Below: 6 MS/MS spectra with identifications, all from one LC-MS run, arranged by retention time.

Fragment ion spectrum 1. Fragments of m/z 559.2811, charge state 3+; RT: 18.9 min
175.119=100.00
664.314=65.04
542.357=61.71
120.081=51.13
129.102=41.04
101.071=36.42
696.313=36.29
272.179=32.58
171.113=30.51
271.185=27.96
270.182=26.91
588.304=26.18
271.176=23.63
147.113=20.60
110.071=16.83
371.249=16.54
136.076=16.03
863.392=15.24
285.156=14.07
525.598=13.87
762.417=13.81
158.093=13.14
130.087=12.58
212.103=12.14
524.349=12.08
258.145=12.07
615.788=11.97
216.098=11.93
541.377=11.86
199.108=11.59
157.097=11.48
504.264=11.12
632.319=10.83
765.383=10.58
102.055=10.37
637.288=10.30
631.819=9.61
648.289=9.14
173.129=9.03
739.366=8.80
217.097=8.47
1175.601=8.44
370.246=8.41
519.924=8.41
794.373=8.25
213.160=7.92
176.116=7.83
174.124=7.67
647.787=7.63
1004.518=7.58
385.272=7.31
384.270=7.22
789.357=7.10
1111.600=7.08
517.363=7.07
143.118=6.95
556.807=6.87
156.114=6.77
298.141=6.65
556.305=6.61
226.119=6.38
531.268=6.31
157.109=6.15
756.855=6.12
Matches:
- TPNTSPAELKDM[Oxidation]VEK [near certain, 99%]
Fragment matches:
175.119=100.00 none
664.314=65.04 none
542.357=61.71 none
120.081=51.13 none
129.102=41.04 y_1-H2O
101.071=36.42 none
696.313=36.29 none
272.179=32.58 none
171.113=30.51 a_2
271.185=27.96 none
270.182=26.91 none
588.304=26.18 y_10++
271.176=23.63 none
147.113=20.60 y_1
110.071=16.83 none
371.249=16.54 none
136.076=16.03 none
863.392=15.24 none
285.156=14.07 a_3
525.598=13.87 y_14+++
762.417=13.81 none
158.093=13.14 none
130.087=12.58 y_1-NH3
212.103=12.14 none
524.349=12.08 none
258.145=12.07 y_2-H2O
615.788=11.97 none
216.098=11.93 none
541.377=11.86 none
199.108=11.59 b_2
157.097=11.48 none
504.264=11.12 y_8++
632.319=10.83 y_11++ iso1
765.383=10.58 y_6
102.055=10.37 imm(E)
637.288=10.30 y_5
631.819=9.61 y_11++
648.289=9.14 none
173.129=9.03 none
739.366=8.80 y_13++
217.097=8.47 none
1175.601=8.44 y_10
370.246=8.41 none
519.924=8.41 none
794.373=8.25 none
213.160=7.92 none
176.116=7.83 none
174.124=7.67 none
647.787=7.63 none
1004.518=7.58 none
385.272=7.31 none
384.270=7.22 none
789.357=7.10 none
1111.600=7.08 y_10-CH4SO
517.363=7.07 none
143.118=6.95 none
556.807=6.87 y_10-CH4SO++ iso1
156.114=6.77 none
298.141=6.65 none
556.305=6.61 y_10-CH4SO++
226.119=6.38 none
531.268=6.31 y_9-NH3++
157.109=6.15 none
756.855=6.12 b_14-NH3++

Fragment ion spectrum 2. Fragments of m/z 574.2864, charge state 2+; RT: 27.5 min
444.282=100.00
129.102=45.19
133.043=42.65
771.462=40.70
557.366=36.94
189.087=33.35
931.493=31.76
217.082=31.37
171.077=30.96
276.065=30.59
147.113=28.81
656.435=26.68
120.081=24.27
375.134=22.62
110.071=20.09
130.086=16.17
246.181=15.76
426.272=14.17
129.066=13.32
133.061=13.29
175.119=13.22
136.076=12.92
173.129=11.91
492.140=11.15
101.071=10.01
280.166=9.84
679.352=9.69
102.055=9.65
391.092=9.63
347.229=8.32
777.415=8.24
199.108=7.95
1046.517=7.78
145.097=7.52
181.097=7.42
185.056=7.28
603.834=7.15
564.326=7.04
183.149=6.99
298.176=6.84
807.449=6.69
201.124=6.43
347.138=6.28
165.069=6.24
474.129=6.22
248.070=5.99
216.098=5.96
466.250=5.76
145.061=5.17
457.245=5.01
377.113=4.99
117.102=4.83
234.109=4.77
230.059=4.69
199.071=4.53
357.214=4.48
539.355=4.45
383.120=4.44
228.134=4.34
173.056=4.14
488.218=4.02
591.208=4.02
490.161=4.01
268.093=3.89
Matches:
- TDC[Carbamidomethyl]DVLPTVK [near certain, 99%]
Fragment matches:
444.282=100.00 y_4
129.102=45.19 y_1-H2O
133.043=42.65 imm(C(cam))
771.462=40.70 y_7
557.366=36.94 y_5
189.087=33.35 a_2
931.493=31.76 y_8
217.082=31.37 b_2
171.077=30.96 none
276.065=30.59 int(DC[Carbamidomethyl])
147.113=28.81 y_1
656.435=26.68 y_6
120.081=24.27 none
375.134=22.62 int(C[Carbamidomethyl]DV)
110.071=20.09 none
130.086=16.17 y_1-NH3
246.181=15.76 y_2
426.272=14.17 y_4-H2O
129.066=13.32 none
133.061=13.29 none
175.119=13.22 none
136.076=12.92 none
173.129=11.91 int(TV-CO)
492.140=11.15 b_4
101.071=10.01 none
280.166=9.84 int(PTV-H2O)
679.352=9.69 none
102.055=9.65 none
391.092=9.63 int(DC[Carbamidomethyl]D)
347.229=8.32 y_3
777.415=8.24 none
199.108=7.95 int(PT)
1046.517=7.78 y_9
145.097=7.52 none
181.097=7.42 int(PT-H2O)
185.056=7.28 none
603.834=7.15 none
564.326=7.04 none
183.149=6.99 none
298.176=6.84 int(PTV)
807.449=6.69 none
201.124=6.43 int(TV)
347.138=6.28 none
165.069=6.24 none
474.129=6.22 b_4-H2O
248.070=5.99 int(DC[Carbamidomethyl]-CO)
216.098=5.96 none
466.250=5.76 y_8++
145.061=5.17 none
457.245=5.01 y_8-H2O++
377.113=4.99 b_3
117.102=4.83 none
234.109=4.77 none
230.059=4.69 none
199.071=4.53 b_2-H2O
357.214=4.48 none
539.355=4.45 y_5-H2O
383.120=4.44 none
228.134=4.34 none
173.056=4.14 none
488.218=4.02 int(C[Carbamidomethyl]DVL)
591.208=4.02 b_5
490.161=4.01 int(DC[Carbamidomethyl]DV)
268.093=3.89 none

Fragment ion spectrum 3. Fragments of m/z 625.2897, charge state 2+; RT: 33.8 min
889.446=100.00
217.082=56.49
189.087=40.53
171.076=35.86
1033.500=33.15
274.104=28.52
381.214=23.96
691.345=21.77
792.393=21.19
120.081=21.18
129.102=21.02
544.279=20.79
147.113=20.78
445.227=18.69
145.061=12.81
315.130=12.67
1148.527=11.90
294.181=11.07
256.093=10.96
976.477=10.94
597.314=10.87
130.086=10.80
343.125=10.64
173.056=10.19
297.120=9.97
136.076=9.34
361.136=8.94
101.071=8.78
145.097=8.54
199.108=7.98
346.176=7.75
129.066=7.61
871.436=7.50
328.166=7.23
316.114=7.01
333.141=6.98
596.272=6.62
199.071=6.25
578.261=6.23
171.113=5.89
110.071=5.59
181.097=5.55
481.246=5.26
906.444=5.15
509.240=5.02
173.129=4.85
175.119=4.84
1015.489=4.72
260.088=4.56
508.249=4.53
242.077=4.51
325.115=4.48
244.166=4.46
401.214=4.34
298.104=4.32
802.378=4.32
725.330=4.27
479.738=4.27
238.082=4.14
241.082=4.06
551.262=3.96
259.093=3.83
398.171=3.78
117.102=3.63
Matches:
- TDGSPTFYSFK [near certain, 99%]
Fragment matches:
889.446=100.00 y_7
217.082=56.49 b_2
189.087=40.53 a_2
171.076=35.86 none
1033.500=33.15 y_9
274.104=28.52 b_3
381.214=23.96 y_3
691.345=21.77 y_5
792.393=21.19 y_6
120.081=21.18 imm(F)
129.102=21.02 y_1-H2O
544.279=20.79 y_4
147.113=20.78 y_1
445.227=18.69 y_7++
145.061=12.81 int(GS)
315.130=12.67 none
1148.527=11.90 y_10
294.181=11.07 y_2
256.093=10.96 b_3-H2O
976.477=10.94 y_8
597.314=10.87 none
130.086=10.80 y_1-NH3
343.125=10.64 b_4-H2O
173.056=10.19 int(DG)
297.120=9.97 none
136.076=9.34 imm(Y)
361.136=8.94 b_4
101.071=8.78 none
145.097=8.54 none
199.108=7.98 int(PT)
346.176=7.75 y_5++
129.066=7.61 none
871.436=7.50 y_7-H2O
328.166=7.23 none
316.114=7.01 none
333.141=6.98 a_4
596.272=6.62 int(PTFYS)
199.071=6.25 b_2-H2O
578.261=6.23 none
171.113=5.89 int(PT-CO)
110.071=5.59 none
181.097=5.55 int(PT-H2O)
481.246=5.26 none
906.444=5.15 none
509.240=5.02 int(PTFY)
173.129=4.85 none
175.119=4.84 none
1015.489=4.72 y_9-H2O
260.088=4.56 int(DGS)
508.249=4.53 y_9-H2O++
242.077=4.51 int(DGS-H2O)
325.115=4.48 none
244.166=4.46 none
401.214=4.34 none
298.104=4.32 none
802.378=4.32 none
725.330=4.27 none
479.738=4.27 y_8-H2O++
238.082=4.14 none
241.082=4.06 none
551.262=3.96 none
259.093=3.83 none
398.171=3.78 int(FYS)
117.102=3.63 none

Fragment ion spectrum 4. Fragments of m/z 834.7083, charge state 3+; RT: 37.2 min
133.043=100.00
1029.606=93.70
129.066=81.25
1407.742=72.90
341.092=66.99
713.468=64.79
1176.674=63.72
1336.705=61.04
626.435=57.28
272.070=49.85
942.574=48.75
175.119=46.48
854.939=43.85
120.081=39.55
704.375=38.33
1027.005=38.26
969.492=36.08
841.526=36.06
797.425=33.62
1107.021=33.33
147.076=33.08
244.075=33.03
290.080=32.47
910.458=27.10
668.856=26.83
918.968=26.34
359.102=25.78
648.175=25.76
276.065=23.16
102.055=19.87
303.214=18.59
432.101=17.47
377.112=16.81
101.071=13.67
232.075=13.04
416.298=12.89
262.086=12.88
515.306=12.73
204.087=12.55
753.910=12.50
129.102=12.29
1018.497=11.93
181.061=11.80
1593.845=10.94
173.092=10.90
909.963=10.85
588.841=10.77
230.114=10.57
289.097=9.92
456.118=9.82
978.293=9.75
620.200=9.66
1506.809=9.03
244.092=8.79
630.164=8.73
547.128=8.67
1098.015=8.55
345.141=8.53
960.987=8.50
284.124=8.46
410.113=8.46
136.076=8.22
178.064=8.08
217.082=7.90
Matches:
- EC[Carbamidomethyl]C[Carbamidomethyl]DTQDSVAC[Carbamidomethyl]FSTQSPLLKR [near certain, 99%]
Fragment matches:
133.043=100.00 imm(C(cam))
1029.606=93.70 y_9
129.066=81.25 none
1407.742=72.90 y_12
341.092=66.99 none
713.468=64.79 y_6
1176.674=63.72 y_10
1336.705=61.04 y_11
626.435=57.28 y_5
272.070=49.85 b_2-H2O
942.574=48.75 y_8
175.119=46.48 y_1
854.939=43.85 y_15++
120.081=39.55 imm(F)
704.375=38.33 y_12++
1027.005=38.26 y_18++
969.492=36.08 y_17++
841.526=36.06 y_7
797.425=33.62 y_14++
1107.021=33.33 y_19++
147.076=33.08 none
244.075=33.03 none
290.080=32.47 b_2
910.458=27.10 y_16-NH3++
668.856=26.83 y_11++
918.968=26.34 y_16++
359.102=25.78 int(C[Carbamidomethyl]DT-H2O)
648.175=25.76 b_5-H2O
276.065=23.16 int(C[Carbamidomethyl]D)
102.055=19.87 a_1
303.214=18.59 y_2
432.101=17.47 b_3-H2O
377.112=16.81 int(C[Carbamidomethyl]DT)
101.071=13.67 imm(Q)
232.075=13.04 int(AC[Carbamidomethyl])
416.298=12.89 y_3
262.086=12.88 a_2
515.306=12.73 y_9++
204.087=12.55 none
753.910=12.50 y_13++
129.102=12.29 none
1018.497=11.93 y_18-NH3++
181.061=11.80 none
1593.845=10.94 y_14
173.092=10.90 none
909.963=10.85 y_16-H2O++
588.841=10.77 y_10++
230.114=10.57 int(TQ)
289.097=9.92 none
456.118=9.82 none
978.293=9.75 b_8-H2O
620.200=9.66 none
1506.809=9.03 y_13
244.092=8.79 int(QD)
630.164=8.73 none
547.128=8.67 b_4-H2O
1098.015=8.55 y_19-H2O++
345.141=8.53 int(DTQ)
960.987=8.50 y_17-NH3++
284.124=8.46 none
410.113=8.46 none
136.076=8.22 none
178.064=8.08 none
217.082=7.90 int(DT)

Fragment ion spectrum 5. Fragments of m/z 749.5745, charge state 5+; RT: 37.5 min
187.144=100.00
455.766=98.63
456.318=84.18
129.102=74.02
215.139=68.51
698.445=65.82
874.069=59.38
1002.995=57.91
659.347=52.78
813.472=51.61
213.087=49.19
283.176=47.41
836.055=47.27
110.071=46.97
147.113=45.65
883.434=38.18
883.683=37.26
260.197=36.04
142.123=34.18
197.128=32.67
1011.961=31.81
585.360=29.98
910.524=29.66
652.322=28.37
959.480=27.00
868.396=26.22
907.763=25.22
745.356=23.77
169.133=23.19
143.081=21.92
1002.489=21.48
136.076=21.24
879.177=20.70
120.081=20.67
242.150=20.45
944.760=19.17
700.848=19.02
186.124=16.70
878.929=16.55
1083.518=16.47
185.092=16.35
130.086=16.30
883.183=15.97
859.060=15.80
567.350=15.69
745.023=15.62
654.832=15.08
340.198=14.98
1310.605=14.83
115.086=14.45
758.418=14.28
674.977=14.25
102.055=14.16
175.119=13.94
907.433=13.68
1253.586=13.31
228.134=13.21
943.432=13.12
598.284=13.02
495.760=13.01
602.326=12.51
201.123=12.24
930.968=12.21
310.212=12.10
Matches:
- ITPGKGPIVTEEYHC[Carbamidomethyl]ASC[Carbamidomethyl]VHPISADNPDLEPVLK [very likely, 90%]
Fragment matches:
187.144=100.00 a_2
455.766=98.63 y_8++
456.318=84.18 y_4
129.102=74.02 y_1-H2O
215.139=68.51 b_2
698.445=65.82 y_6
874.069=59.38 none
1002.995=57.91 none
659.347=52.78 none
813.472=51.61 y_7
213.087=49.19 none
283.176=47.41 int(PGK)
836.055=47.27 none
110.071=46.97 imm(H)
147.113=45.65 y_1
883.434=38.18 none
883.683=37.26 none
260.197=36.04 y_2
142.123=34.18 none
197.128=32.67 b_2-H2O
1011.961=31.81 none
585.360=29.98 y_5
910.524=29.66 y_8
652.322=28.37 none
959.480=27.00 none
868.396=26.22 none
907.763=25.22 b_25+++ iso1
745.356=23.77 none
169.133=23.19 none
143.081=21.92 none
1002.489=21.48 none
136.076=21.24 imm(Y)
879.177=20.70 none
120.081=20.67 none
242.150=20.45 none
944.760=19.17 none
700.848=19.02 none
186.124=16.70 none
878.929=16.55 none
1083.518=16.47 none
185.092=16.35 none
130.086=16.30 y_1-NH3
883.183=15.97 none
859.060=15.80 none
567.350=15.69 y_5-H2O
745.023=15.62 none
654.832=15.08 none
340.198=14.98 int(PGKG)
1310.605=14.83 none
115.086=14.45 none
758.418=14.28 none
674.977=14.25 none
102.055=14.16 imm(E)
175.119=13.94 none
907.433=13.68 b_25+++
1253.586=13.31 none
228.134=13.21 none
943.432=13.12 none
598.284=13.02 int(PISADN)
495.760=13.01 none
602.326=12.51 none
201.123=12.24 none
930.968=12.21 none
310.212=12.10 int(PIV)

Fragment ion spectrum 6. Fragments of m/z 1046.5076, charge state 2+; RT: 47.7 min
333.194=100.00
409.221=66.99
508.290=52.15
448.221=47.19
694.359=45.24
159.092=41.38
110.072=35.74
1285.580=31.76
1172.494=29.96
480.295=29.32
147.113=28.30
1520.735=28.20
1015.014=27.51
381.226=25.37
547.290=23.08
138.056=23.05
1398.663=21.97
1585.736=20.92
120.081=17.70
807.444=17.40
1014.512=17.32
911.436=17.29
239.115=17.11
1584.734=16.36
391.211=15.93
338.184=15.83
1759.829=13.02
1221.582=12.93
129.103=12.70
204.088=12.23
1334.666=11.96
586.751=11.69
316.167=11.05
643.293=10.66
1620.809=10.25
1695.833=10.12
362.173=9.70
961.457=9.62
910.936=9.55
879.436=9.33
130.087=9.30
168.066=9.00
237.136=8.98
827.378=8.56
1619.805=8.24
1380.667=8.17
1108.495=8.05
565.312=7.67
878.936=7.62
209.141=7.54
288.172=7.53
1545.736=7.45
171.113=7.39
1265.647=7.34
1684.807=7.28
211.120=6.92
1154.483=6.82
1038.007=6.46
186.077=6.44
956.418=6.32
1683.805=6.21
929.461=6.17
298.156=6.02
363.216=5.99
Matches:
- AVTHVGM[Oxidation]DESEIIFVDWK [near certain, 99%]
Fragment matches:
333.194=100.00 y_2
409.221=66.99 b_4
508.290=52.15 b_5
448.221=47.19 y_3
694.359=45.24 y_5
159.092=41.38 imm(W)
110.072=35.74 imm(H)
1285.580=31.76 b_12
1172.494=29.96 b_11
480.295=29.32 a_5
147.113=28.30 y_1
1520.735=28.20 y_13-CH4SO
1015.014=27.51 prec-CH4SO++ iso1
381.226=25.37 a_4
547.290=23.08 y_4
138.056=23.05 none
1398.663=21.97 b_13
1585.736=20.92 y_13 iso1
120.081=17.70 imm(F)
807.444=17.40 y_6
1014.512=17.32 prec-CH4SO++
911.436=17.29 y_15++ iso1
239.115=17.11 int(TH)
1584.734=16.36 y_13
391.211=15.93 b_4-H2O
338.184=15.83 int(VTH)
1759.829=13.02 b_16
1221.582=12.93 b_12-CH4SO
129.103=12.70 y_1-H2O
204.088=12.23 none
1334.666=11.96 b_13-CH4SO
586.751=11.69 b_11++
316.167=11.05 y_2-NH3
643.293=10.66 b_12++
1620.809=10.25 y_14-CH4SO iso1
1695.833=10.12 b_16-CH4SO
362.173=9.70 int(FVD)
961.457=9.62 y_16++
910.936=9.55 y_15++
879.436=9.33 y_15-CH4SO++ iso1
130.087=9.30 y_1-NH3
168.066=9.00 none
237.136=8.98 int(HV)
827.378=8.56 b_8
1619.805=8.24 y_14-CH4SO
1380.667=8.17 y_11
1108.495=8.05 b_11-CH4SO
565.312=7.67 b_6
878.936=7.62 y_15-CH4SO++
209.141=7.54 int(HV-CO)
288.172=7.53 none
1545.736=7.45 b_14
171.113=7.39 b_2
1265.647=7.34 y_10
1684.807=7.28 y_14 iso1
211.120=6.92 int(TH-CO)
1154.483=6.82 b_11-H2O
1038.007=6.46 prec-NH3++
186.077=6.44 none
956.418=6.32 b_9
1683.805=6.21 y_14
929.461=6.17 y_16-CH4SO++
298.156=6.02 none
363.216=5.99 none

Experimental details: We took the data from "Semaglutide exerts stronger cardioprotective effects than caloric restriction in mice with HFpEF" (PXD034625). Origin (species): Mus musculus. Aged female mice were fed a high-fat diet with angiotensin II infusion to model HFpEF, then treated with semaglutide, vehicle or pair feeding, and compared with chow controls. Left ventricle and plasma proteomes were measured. Conditions of this sample: material: blood plasma. The proteins had been digested by trypsin. The experiment used HCD for fragmentation.